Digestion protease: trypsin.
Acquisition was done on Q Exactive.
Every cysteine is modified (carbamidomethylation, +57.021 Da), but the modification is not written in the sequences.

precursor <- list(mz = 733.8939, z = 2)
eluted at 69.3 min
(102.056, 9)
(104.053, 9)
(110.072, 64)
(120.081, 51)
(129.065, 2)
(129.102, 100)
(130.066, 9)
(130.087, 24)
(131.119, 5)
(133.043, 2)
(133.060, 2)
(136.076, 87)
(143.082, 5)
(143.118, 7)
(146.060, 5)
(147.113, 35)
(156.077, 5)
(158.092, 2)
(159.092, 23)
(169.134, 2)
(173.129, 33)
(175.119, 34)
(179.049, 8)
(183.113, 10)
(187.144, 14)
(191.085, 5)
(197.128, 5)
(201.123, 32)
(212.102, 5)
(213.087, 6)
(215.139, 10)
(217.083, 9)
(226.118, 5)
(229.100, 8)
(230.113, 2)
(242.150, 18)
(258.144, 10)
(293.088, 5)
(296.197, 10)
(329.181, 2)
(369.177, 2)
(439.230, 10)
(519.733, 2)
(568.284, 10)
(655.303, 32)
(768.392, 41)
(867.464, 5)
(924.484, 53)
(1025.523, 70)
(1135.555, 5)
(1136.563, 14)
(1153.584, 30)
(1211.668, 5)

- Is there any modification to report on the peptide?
  No modification to report.

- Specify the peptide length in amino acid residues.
  It contains 13 residues.

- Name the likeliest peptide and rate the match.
  LSIQTGVLSEYTR
Posterior probability: 99%

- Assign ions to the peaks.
  imm E 102.056, imm Y 136.076, y1-NH3 158.092, a2 173.129, y1 175.119, b2-H2O 183.113, b2 201.123, internal QT-H2O 212.102, internal SE 217.083, internal QT 230.113, internal IQ 242.150, internal TGV 258.144, b3-H2O 296.197, internal SIQ 329.181, y3 439.230, y5 655.303, y6 768.392, y7 867.464, y8 924.484, y9 1025.523, y10-H2O 1135.555, y10-NH3 1136.563, y10 1153.584

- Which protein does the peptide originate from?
  (thale cress) hypothetical protein (AT9943_LOCUS1658, A0A7G2DWH1), residues 611 to 623; the same sequence is also encoded elsewhere (other genes: 3).

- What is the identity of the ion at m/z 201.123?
  The identity of the m/z 201.123 peak is b2: the first 2 residues (LS), charge 1+.